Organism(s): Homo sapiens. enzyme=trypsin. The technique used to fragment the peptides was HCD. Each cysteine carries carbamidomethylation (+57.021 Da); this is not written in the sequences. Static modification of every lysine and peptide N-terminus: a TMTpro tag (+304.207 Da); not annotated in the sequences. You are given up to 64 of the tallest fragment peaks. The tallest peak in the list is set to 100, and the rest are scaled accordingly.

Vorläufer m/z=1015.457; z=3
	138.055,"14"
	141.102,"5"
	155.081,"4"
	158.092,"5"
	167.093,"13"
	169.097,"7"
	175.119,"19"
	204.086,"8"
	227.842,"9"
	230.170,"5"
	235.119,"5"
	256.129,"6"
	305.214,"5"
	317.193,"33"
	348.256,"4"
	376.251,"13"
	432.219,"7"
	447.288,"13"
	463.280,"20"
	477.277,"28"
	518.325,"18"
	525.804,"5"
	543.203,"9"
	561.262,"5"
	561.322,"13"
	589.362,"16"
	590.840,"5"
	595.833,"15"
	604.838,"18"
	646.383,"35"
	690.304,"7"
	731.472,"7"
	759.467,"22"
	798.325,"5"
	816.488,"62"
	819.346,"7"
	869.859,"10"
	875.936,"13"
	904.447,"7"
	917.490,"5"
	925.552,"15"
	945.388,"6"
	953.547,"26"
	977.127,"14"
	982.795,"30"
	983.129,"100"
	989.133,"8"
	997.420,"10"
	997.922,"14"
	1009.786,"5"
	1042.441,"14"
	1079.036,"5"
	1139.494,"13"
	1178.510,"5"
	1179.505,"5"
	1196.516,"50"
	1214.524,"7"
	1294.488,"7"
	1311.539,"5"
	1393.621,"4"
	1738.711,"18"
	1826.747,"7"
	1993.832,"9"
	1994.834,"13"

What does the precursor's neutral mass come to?
First m/z − 1.00728, then × 3: 3043.349 Da.

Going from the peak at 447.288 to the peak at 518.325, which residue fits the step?
The observed gap, 71.037, agrees with the residue mass of alanine (A), 71.037.

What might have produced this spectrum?
AAAAGLGHPASPGGSEDGPPGS[+79.9663]EEEDAAR
ID confidence: 0.99

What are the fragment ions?
* 141.10 = internal PA-CO
* 155.08 = internal PG
* 158.09 = y1-NH3
* 169.10 = internal PA
* 175.12 = y1
* 235.12 = internal HP
* 256.13 = internal PAS
* 305.21 = intact tag
* 317.19 = y3
* 348.26 = a1
* 376.25 = b1
* 432.22 = y4
* 447.29 = b2
* 477.28 = b8^2
* 518.33 = b3
* 525.80 = b9^2
* 543.20 = internal PGGSED
* 561.26 = y5
* 561.32 = b10^2
* 589.36 = b4
* 595.83 = b11-H2O^2
* 604.84 = b11^2
* 646.38 = b5
* 690.30 = y6
* 731.47 = a6
* 759.47 = b6
* 816.49 = b7
* 819.35 = y7
* 869.86 = y18-H3PO4^2
* 875.94 = b17^2
* 904.45 = b18^2
* 925.55 = a8
* 945.39 = y9-H3PO4
* 953.55 = b8
* 982.80 = p-H3PO4^3
* 983.13 = p-H3PO4^3 13C
* 997.42 = y21-H3PO4^2
* 997.92 = y21-H3PO4^2 13C
* 1009.79 = p-NH3^3
* 1042.44 = y10-H3PO4
* 1139.49 = y11-H3PO4
* 1179.51 = y25-H3PO4^2
* 1196.52 = y12-H3PO4
* 1294.49 = y12
* 1311.54 = y13-H3PO4
* 1738.71 = y18-H3PO4
* 1993.83 = y21-H3PO4
* 1994.83 = y21-H3PO4 13C

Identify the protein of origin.
AT-rich interactive domain-containing protein 3A (ARID3A, Q99856), residues 67 to 95.

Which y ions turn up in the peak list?
y1, y3, y4, y5, y6, y7 and y12.